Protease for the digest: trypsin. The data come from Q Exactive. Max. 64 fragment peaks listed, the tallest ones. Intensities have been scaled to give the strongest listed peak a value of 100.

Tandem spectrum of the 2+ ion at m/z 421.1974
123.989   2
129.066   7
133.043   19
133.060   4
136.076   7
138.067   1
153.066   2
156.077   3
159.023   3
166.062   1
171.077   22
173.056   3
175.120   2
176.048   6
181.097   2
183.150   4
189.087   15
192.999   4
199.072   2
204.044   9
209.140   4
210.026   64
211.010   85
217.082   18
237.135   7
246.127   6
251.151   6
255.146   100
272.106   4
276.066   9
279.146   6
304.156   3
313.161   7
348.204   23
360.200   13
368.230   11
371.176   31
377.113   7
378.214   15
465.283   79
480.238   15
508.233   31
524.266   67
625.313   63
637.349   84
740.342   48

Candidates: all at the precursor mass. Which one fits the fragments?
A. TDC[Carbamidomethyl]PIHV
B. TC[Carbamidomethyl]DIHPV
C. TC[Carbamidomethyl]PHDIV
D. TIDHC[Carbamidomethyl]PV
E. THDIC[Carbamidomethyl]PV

A, which is TDC[Carbamidomethyl]PIHV.

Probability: 99%
Peak identities: 255.146 -> y2, 368.230 -> y3, 465.283 -> y4, 625.313 -> y5, 313.161 -> y5 2+, 740.342 -> y6, 217.082 -> b2, 377.113 -> b3, 237.135 -> y2-H2O, 199.072 -> b2-H2O, 189.087 -> a2, 348.204 -> PIH internal, 371.176 -> C[Carbamidomethyl]PI internal, 508.233 -> C[Carbamidomethyl]PIH internal, 133.043 -> imm(C(cam))